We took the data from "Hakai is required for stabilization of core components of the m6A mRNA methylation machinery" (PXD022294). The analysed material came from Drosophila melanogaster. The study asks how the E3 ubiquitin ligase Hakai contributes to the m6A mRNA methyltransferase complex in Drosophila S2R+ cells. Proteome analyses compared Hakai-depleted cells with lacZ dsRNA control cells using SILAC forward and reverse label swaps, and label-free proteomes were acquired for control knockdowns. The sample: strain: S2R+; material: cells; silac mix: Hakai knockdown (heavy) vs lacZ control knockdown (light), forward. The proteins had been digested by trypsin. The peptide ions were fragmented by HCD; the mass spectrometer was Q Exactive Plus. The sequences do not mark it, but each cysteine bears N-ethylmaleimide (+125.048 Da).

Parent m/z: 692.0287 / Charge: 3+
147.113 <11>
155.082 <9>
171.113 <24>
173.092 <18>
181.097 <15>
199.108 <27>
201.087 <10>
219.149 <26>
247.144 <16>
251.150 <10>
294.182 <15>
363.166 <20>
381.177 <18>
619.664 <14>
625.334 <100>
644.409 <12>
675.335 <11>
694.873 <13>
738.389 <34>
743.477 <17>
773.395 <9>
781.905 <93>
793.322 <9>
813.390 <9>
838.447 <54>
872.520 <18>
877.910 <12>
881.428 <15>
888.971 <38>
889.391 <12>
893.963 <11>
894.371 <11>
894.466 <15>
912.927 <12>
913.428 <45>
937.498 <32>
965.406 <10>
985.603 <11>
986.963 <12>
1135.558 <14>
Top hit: EAPTLSSSNSDLEVQQLKK
Confidence in the match: 99%
Modifications: none
Precursor error: +2.5 ppm
Matched intensity: 64%
Cleavages seen: 11 of 18
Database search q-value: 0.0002
Neutral mass: 2073.064 Da
Assigned peaks: 147.113 -> y1; 644.409 -> y5; 743.477 -> y6; 872.520 -> y7; 985.603 -> y8; 694.873 -> y12²⁺; 738.389 -> y13²⁺; 781.905 -> y14²⁺; 838.447 -> y15²⁺; 888.971 -> y16²⁺; 937.498 -> y17²⁺; 625.334 -> y17³⁺; 201.087 -> b2; 773.395 -> y14-NH3²⁺; 381.177 -> b4-H2O; 173.092 -> a2; 171.113 -> int PT-CO; 181.097 -> int PT-H2O; 199.108 -> int PT